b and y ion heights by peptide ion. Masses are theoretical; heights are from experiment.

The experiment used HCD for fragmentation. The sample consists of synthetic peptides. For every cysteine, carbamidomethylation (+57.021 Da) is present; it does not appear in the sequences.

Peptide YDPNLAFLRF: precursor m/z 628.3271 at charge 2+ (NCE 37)
166.0863 22 y1
279.0975 13 b2
322.1874 15 y2
435.2714 24 y3
489.2820 11 y8^2
490.1932 2 b4
582.3398 60 y4
603.2773 2 b5
653.3770 100 y5
766.4610 72 y6
880.5040 78 y7
977.5567 79 y8
1092.5836 4 y9

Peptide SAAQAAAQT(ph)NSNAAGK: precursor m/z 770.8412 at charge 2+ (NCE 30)
147.1128 7 y1
159.0764 45 b2
204.1343 63 y2
230.1135 41 b3
275.1714 51 y3
346.2085 23 y4
358.1721 40 b4
429.2092 63 b5
460.2514 22 y5
500.2463 37 b6
547.2834 27 y6
571.2834 18 b7
592.2588 7 y12^2
656.2881 7 y13^2
661.3264 36 y7
691.8066 5 y14^2
699.3420 6 b8
727.3252 8 y15^2
842.3404 16 y8
970.3990 17 y9
1041.4360 100 y10
1112.4731 92 y11
1183.5103 75 y12

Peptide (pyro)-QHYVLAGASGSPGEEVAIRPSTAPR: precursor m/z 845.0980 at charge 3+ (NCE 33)
175.1190 4 y1
249.0982 74 b2
272.1717 4 y2
343.2088 2 y3
412.1616 100 b3
484.2352 8 b10^2
484.7854 1 y9^2
511.2299 64 b4
534.3196 7 y10^2
598.8409 6 y11^2
624.3140 17 b5
628.3413 11 y6
695.3511 5 b6
740.3994 16 y14^2
752.3726 4 b7
783.9153 4 y15^2
812.4261 13 y16^2
823.4097 1 b8
855.9421 20 y17^2
891.4607 12 y18^2
919.9714 60 y19^2
955.4899 60 y20^2
1012.0320 39 y21^2
1061.5662 11 y22^2
1143.0979 4 y23^2

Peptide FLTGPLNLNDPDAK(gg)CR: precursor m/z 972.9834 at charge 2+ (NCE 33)
175.1190 7 y1
261.1598 12 b2
335.1496 10 y2
362.2074 2 b3
516.2817 2 b5
577.2875 5 y3
629.3657 2 b6
648.3246 30 y4
658.8042 2 y10^2
763.3516 3 y5
763.8726 8 y12^2
792.3834 4 y13^2
860.4043 100 y6
975.4313 19 y7
1089.4741 40 y8
1202.5582 21 y9
1316.6012 19 y10
1429.6852 3 y11
1526.7380 6 y12
1583.7595 3 y13
1684.8071 4 y14

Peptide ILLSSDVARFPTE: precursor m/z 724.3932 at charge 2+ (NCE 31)
148.0604 29 y1
227.1754 100 b2
249.1081 4 y2
340.2595 11 b3
346.1609 25 y3
493.2293 8 y4
629.3505 5 b6
649.3304 16 y5
720.3675 38 y6
819.4359 28 y7
934.4629 23 y8
955.5571 13 b9
1021.4949 38 y9
1102.6255 13 b10
1108.5270 85 y10
1221.6110 68 y11
1334.6951 7 y12

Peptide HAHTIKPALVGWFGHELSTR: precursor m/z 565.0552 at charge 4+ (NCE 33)
175.1190 25 y1
209.1033 67 b2
224.1086 5 b4^2
276.1666 4 y2
344.6981 13 b6^2
346.1622 18 b3
363.1987 28 y3
371.6957 37 y6^2
393.2245 3 b7^2
400.2065 21 y7^2
428.7430 18 b8^2
447.2099 37 b4
473.7407 33 y8^2
476.2827 55 y4
485.2851 16 b9^2
523.9439 45 y14^3
534.8193 4 b10^2
560.2939 46 b5
563.3300 11 b11^2
566.6423 13 y15^3
566.7803 21 y9^2
595.2911 100 y10^2
605.3253 70 y5
632.3407 4 b17^3
644.8253 71 y11^2
656.3697 5 b12^2
683.7058 14 y18^3
688.3889 14 b6
701.3673 53 y12^2
707.3848 9 y19^3
736.8859 30 y13^2
742.3842 41 y6
785.4122 74 y14^2
799.4057 91 y7
849.4597 11 y15^2
946.4741 72 y8
1132.5535 16 y9
1189.5748 57 y10
1288.6433 20 y11

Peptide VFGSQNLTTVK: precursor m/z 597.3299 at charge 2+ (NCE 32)
147.1128 8 y1
246.1812 4 y2
247.1441 24 b2
304.1656 6 b3
347.2289 9 y3
445.7507 2 y8^2
448.2766 16 y4
547.7957 14 y10^2
561.3607 7 y5
675.4036 16 y6
803.4622 9 y7
890.4942 14 y8
947.5156 100 y9
1094.5841 16 y10

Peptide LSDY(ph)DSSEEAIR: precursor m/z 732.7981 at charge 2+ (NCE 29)
175.1190 41 y1
201.1234 30 b2
288.2030 22 y2
316.1503 12 b3
359.2401 37 y3
488.2827 41 y4
559.1800 18 b4
617.3253 28 y5
632.7401 30 y10^2
674.2069 21 b5
676.2561 64 y11^2
704.3574 79 y6
791.3893 94 y7
906.4163 100 y8
1149.4459 65 y9
1264.4729 79 y10
1351.5050 49 y11

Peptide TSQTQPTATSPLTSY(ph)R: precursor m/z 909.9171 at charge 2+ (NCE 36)
175.1190 16 y1
189.0870 3 b2
317.1456 10 b3
418.1486 3 y2
418.1932 13 b4
505.1806 9 y3
606.2283 8 y4
637.2949 2 y11^2
719.3124 3 y5
816.3652 41 y6
903.3972 21 y7
1004.4448 27 y8
1075.4819 22 y9
1176.5297 15 y10
1273.5824 100 y11
1502.6887 3 y13

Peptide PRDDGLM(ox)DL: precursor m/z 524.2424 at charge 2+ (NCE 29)
132.1019 25 y1
247.1288 47 y2
254.1611 6 b2
327.6639 7 b6^2
369.1881 12 b3
394.1642 14 y3
401.1816 30 b7^2
458.6951 86 b8^2
484.2150 15 b4
507.2483 2 y4
541.2365 16 b5
654.3206 100 b6
801.3560 59 b7
916.3829 40 b8

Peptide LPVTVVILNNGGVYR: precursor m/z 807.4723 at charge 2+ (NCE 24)
175.1190 53 y1
211.1441 30 b2
310.2125 24 b3
411.2602 15 b4
510.3286 31 b5
609.3970 61 b6
665.3365 21 y6
722.4811 35 b7
750.9303 37 y14^2
779.3795 100 y7
892.4636 69 y8
1005.5476 63 y9
1104.6160 89 y10
1203.6844 22 y11
1304.7321 27 y12